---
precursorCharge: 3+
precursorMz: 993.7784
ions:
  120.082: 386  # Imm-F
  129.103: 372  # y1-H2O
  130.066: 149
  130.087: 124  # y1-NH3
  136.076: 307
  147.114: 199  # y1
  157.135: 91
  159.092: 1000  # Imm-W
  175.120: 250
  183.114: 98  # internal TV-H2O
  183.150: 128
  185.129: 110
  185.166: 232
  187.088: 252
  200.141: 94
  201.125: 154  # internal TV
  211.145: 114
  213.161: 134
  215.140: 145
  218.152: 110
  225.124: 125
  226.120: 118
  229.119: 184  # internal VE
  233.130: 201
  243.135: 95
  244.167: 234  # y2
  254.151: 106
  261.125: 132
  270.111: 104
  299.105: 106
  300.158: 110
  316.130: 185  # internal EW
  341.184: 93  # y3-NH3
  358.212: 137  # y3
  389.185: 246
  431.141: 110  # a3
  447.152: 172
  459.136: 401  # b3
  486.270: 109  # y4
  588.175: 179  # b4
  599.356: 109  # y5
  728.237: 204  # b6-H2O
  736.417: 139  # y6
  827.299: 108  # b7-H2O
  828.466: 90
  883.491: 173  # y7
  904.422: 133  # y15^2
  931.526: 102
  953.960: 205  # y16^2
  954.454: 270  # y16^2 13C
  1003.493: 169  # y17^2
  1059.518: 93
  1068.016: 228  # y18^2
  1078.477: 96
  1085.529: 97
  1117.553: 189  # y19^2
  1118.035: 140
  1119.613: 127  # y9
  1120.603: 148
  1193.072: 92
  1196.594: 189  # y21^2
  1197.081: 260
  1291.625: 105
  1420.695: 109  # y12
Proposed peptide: C[Pyro-carbamidomethyl]EWEGTVEVVEEEGEDHVFHLQNPK (70%) or something unlisted (30%)

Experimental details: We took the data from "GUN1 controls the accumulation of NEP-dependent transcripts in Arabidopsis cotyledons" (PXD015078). The sample under study is from Arabidopsis thaliana. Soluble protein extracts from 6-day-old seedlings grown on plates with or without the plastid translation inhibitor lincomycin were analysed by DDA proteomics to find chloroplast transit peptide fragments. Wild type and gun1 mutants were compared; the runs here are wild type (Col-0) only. The sample: strain: Col-0; genotype: wild type; material: seedlings (cotyledons); treatment: none (no lincomycin); time: 6 days after sowing; extract: soluble protein fraction. The digesting enzyme was trypsin. The instrument used was Q Exactive.